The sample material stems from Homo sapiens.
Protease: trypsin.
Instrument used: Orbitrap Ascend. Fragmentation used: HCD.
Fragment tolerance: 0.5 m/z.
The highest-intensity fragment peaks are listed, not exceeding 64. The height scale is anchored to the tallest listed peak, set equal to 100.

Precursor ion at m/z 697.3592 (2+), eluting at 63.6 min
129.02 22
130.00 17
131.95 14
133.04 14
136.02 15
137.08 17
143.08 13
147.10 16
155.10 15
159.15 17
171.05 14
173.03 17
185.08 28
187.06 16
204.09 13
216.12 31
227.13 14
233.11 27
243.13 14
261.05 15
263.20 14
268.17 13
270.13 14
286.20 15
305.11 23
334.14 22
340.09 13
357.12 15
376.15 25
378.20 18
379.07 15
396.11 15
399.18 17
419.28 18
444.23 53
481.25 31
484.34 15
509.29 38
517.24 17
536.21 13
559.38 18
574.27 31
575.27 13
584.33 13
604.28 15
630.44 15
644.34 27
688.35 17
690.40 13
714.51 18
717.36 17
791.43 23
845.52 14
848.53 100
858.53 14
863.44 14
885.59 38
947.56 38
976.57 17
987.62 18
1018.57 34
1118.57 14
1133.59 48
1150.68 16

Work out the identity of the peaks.
185.08 (y1 +R[Label:13C(6)15N(4)]); 644.34 (y5); 791.43 (y6 +F); 848.53 (y7 +G); 947.56 (y8 +V); 1018.57 (y9 +A); 1133.59 (y10 +D); 261.05 (b2 +IF); 376.15 (b3 +D); 378.20 (y3-18); 243.13 (b2-18); 233.11 (a2); 419.28 (a4); 396.11 (y3 or y6^2+); 688.35 (precursor-18^2+)

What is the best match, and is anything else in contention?
IFDAVGFTFPNR[Label:13C(6)15N(4)] 0.99

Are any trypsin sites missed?
Count: 0.

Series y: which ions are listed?
y1, y5, y6, y7, y8, y9 and y10.